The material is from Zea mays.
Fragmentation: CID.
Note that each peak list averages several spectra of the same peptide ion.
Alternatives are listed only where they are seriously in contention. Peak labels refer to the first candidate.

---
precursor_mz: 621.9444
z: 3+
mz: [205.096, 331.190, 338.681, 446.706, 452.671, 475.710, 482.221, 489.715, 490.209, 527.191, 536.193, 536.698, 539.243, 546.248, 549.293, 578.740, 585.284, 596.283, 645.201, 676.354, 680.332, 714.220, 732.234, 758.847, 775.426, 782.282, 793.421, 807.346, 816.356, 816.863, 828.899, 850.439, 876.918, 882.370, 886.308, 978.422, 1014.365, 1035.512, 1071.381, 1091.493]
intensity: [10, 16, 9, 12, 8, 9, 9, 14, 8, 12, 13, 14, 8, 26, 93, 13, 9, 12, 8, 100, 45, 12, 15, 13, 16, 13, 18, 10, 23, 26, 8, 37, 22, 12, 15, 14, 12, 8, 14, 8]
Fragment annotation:
205.10: a2
527.19: b10-H2O++
536.19: b10++
536.70: b10++ isotope
549.29: y5
645.20: b5
680.33: y6
714.22: b6-H2O
732.23: b6
758.85: y14++
793.42: y7
807.35: y15-H2O++
816.36: y15++
816.86: y15++ isotope
850.44: y8
886.31: b8
1014.37: b9
1035.51: y10
1071.38: b10
Candidate: TMDC[+57.0215]HSPGQGLMPASFK, probability 99%
Modified residues: carbamidomethylation on C4
Chemical formula: C78H122N22O25S3
Share of listed intensity explained: 53%
Bonds covered: 10 of 16